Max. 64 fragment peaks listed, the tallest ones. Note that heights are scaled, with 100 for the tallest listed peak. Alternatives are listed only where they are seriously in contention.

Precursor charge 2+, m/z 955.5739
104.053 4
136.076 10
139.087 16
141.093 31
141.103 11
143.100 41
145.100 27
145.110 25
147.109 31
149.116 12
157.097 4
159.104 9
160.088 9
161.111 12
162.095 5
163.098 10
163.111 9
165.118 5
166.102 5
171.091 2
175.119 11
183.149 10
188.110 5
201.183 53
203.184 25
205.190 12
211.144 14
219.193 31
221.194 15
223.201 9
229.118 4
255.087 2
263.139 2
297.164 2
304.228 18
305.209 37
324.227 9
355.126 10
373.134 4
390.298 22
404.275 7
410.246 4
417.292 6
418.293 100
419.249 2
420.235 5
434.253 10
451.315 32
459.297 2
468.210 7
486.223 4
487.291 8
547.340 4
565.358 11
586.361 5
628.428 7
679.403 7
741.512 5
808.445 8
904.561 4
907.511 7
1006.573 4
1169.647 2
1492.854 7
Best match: [+304.2054]-LPIIYVVENNK[+304.2054] [0.90]
Chemical formula: C75[13C]14H148N20[15N]2O23
Precursor error: -8.7 ppm
Protein: Pyruvate dehydrogenase E1 component subunit alpha (pdhA, B0JTH0)
Location: 187-197
Organism: Microcystis aeruginosa
Neutral mass: 1909.133 Da
Residues the ladder does not order: P2-I3
Explained peaks:
104.053 4 ?
136.076 10 immonium Y
139.087 16 ?
141.093 31 ?
141.103 11 ?
143.100 41 ?
145.100 27 ?
145.110 25 ?
147.109 31 ?
149.116 12 ?
157.097 4 ?
159.104 9 ?
160.088 9 ?
161.111 12 ?
162.095 5 ?
163.098 10 ?
163.111 9 ?
165.118 5 ?
166.102 5 ?
171.091 2 ?
175.119 11 ?
183.149 10 ?
188.110 5 ?
201.183 53 ?
203.184 25 ?
205.190 12 ?
211.144 14 ?
219.193 31 ?
221.194 15 ?
223.201 9 ?
229.118 4 ?
255.087 2 ?
263.139 2 ?
297.164 2 ?
304.228 18 ?
305.209 37 intact tag
324.227 9 internal PII
355.126 10 ?
373.134 4 ?
390.298 22 a1
404.275 7 ?
410.246 4 ?
417.292 6 ?
418.293 100 b1
419.249 2 ?
420.235 5 ?
434.253 10 ?
451.315 32 y1
459.297 2 ?
468.210 7 ?
486.223 4 ?
487.291 8 internal PIIY
547.340 4 ?
565.358 11 y2
586.361 5 ?
628.428 7 b3
679.403 7 y3
741.512 5 b4
808.445 8 y4
904.561 4 ?
907.511 7 y5
1006.573 4 y6
1169.647 2 y7
1492.854 7 y10

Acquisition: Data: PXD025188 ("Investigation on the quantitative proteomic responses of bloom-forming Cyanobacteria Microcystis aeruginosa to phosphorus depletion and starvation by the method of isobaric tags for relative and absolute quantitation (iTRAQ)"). The biological source of the sample is Microcystis aeruginosa. Experimental condition: strain: FACHB-905; material: cells; medium: BG-11 with varied phosphorus; time: 7 days; mixed conditions: phosphorus 5.4 mg/L (2 replicates), 0.054 mg/L (3 replicates), 0 mg/L (3 replicates); fraction: SCX fraction 5. Protein digestion was performed with trypsin. MS instrument: Q Exactive HF | fragmentation: HCD.